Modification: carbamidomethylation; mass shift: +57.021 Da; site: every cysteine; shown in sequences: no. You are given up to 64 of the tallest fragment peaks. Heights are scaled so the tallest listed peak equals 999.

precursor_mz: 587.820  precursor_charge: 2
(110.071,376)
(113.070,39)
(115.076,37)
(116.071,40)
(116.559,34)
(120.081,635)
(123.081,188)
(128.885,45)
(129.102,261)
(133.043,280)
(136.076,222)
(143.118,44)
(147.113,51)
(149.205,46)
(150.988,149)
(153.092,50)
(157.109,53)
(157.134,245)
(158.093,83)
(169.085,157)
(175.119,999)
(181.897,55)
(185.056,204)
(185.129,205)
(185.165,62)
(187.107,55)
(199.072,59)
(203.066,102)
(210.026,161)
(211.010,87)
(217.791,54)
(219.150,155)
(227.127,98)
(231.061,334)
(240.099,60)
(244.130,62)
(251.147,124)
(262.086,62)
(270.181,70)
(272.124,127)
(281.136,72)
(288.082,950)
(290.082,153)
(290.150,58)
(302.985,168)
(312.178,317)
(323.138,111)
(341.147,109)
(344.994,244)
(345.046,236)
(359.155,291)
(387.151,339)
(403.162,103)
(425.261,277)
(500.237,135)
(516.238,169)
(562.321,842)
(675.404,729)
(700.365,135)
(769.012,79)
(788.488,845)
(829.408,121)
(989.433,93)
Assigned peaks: y1+ +R = 175.119; y2+ +H = 312.178; y3+ +I = 425.261; y4+ +H = 562.321; y5+ +L = 675.404; y6+ +L = 788.488; b2+ +DN(+0.98) = 231.061; b3+ +G = 288.082; b4+ +V = 387.151; b5+ +L = 500.237; y1-H2O+ = 157.109; y1-NH3+ = 158.093; a2+ = 203.066; a4+ = 359.155; internal GVL = 270.181; internal N(+0.98)GV = 272.124; imm(H) = 110.071
Leading candidate: DN(+0.98)GVLLHIHR (very likely, 95%)
Elemental formula: C51H83N17O15
Monoisotopic mass: 1173.6255 Da
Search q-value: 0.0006
Species: Synechococcus elongatus
Measured neutral mass: 1173.625 Da

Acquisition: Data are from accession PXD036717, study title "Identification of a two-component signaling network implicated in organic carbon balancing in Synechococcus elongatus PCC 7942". Source organism: Synechococcus elongatus PCC 7942 = FACHB-805. Conditions of this sample: strain: PCC 7942; material: cells; genotype: sucrose export strain (CscB-SPS); extract: streptavidin-enriched biotinylated proteins; comparison: ManS-APEX2 bait versus parent strain without fusion. Peptides were produced with trypsin as the protease. Instrument: Q Exactive. Peaks come from MaxQuant's processed lists, in which most multiply charged fragments are given as 1+.